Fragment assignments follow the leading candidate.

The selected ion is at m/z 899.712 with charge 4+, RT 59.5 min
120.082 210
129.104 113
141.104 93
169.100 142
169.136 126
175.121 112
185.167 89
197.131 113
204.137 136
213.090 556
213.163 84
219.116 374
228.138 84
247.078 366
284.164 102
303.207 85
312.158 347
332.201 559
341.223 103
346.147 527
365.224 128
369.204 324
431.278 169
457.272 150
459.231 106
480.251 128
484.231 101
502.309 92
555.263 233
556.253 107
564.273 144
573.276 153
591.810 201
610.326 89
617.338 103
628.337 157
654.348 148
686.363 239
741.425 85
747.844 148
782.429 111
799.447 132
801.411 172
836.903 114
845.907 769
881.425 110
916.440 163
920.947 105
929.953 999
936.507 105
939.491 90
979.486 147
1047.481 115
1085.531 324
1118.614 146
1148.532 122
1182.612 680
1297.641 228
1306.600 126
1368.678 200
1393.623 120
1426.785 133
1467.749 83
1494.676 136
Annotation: 120.082: imm(F), 141.104: int(PA-CO), 169.100: int(PA), 169.136: int(VP-CO), 175.121: y1, 185.167: int(VI-CO), 197.131: int(VP), 213.090: int(PD), 213.163: int(VI), 228.138: int(IN), 247.078: b2, 312.158: int(PDV), 341.223: int(INL), 346.147: b3, 365.224: int(VPAP), 369.204: y3, 459.231: b4, 480.251: int(PDVPA), 484.231: y4, 556.253: b5-NH3, 564.273: y16+++, 573.276: b5, 686.363: b6, 747.844: y14++, 799.447: b7, 801.411: y7, 836.903: y16-H2O++, 845.907: y16++, 881.425: y17++, 916.440: y8, 920.947: y18-H2O++, 929.953: y18++, 979.486: y19++, 1047.481: y9, 1085.531: y21++, 1148.532: y10, 1306.600: y12, 1393.623: y13, 1426.785: b13, 1494.676: y14
Assignment: MDVINLISKPDSLPDVPAPVTSGTTMDFVADGHR (confident, 99%)
Modified residues: none; Molecular formula: C156H251N41O52S2; Calculated mass: 3594.7698 Da; Cleavages seen: 21 of 33; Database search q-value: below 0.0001; Neutral mass: 3594.819 Da
Probable co-eluting peptide: AFIVADPGM(ox)VQFGFVGK (2+, m/z 899.97): 204.137: y2, 219.116: b2, 303.207: y3, 332.201: b3, 502.309: b5, 617.338: b6, 782.429: y7, 1182.612: y11, 1297.641: y12, 1368.678: y13, 1467.749: y14

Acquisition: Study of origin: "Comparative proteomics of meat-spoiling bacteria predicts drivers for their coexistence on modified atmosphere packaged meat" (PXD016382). Sample details: material: bacterial cells; medium: meat simulation medium; time: exponential growth phase. Peptides were produced with trypsin as the protease. Mass spectrometer: Q Exactive HF-X. Fragmentation method: HCD.